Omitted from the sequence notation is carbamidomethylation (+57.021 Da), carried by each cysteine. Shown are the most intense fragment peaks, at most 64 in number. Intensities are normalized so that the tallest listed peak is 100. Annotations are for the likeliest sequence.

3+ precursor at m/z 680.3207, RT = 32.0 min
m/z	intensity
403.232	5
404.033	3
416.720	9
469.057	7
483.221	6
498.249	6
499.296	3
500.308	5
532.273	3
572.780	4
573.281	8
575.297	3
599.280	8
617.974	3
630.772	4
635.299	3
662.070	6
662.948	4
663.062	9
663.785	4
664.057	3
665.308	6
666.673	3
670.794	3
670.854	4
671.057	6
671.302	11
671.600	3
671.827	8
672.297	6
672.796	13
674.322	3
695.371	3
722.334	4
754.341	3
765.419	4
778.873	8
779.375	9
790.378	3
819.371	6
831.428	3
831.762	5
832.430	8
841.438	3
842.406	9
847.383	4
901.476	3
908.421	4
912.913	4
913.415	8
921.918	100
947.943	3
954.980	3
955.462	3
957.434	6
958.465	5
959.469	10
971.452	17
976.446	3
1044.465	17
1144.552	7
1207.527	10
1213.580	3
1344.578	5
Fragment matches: 403.232: y4, 532.273: y5 +E, 842.406: y7 +YF, 957.434: y8 +D, 1044.465: y9 +S, 1207.527: y10 +Y, 1344.578: y11 +H, 672.796: y11++, 722.334: y12++ +V, 778.873: y13++ +I, 921.918: y16++ +GND, 971.452: y17++ +V, 483.221: b5, 695.371: b7 +IV, 832.430: b8 +H, 416.720: b8++, 498.249: b9++ +Y, 599.280: b11++ +SD, 754.341: b13++ +YF, 847.383: b15++ +EG, 663.785: y11-H2O++, 912.913: y16-H2O++, 672.297: b12-NH3++, 674.322: precursor-H2O+++, 779.375: y13++ 13C, 913.415: y16-H2O++ 13C
Peptide call: PVGNDIVHYSDYFEGAQK (prob. 99%)
Elemental formula: C92H131N23O30 | Precursor error: -1.4 ppm | Intensity explained: 61% | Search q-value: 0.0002

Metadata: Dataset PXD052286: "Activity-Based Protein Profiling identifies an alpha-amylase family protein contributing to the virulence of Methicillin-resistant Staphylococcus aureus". The sample comes from Staphylococcus aureus. The sample: strain: USA300 JE2; material: cells; medium: tryptic soy agar with 100 mM MgCl2; time: 24 h growth; extract: streptavidin enrichment of probe-labelled proteins. Digestion enzyme: trypsin. Instrument: LTQ Orbitrap (fragmentation by CID).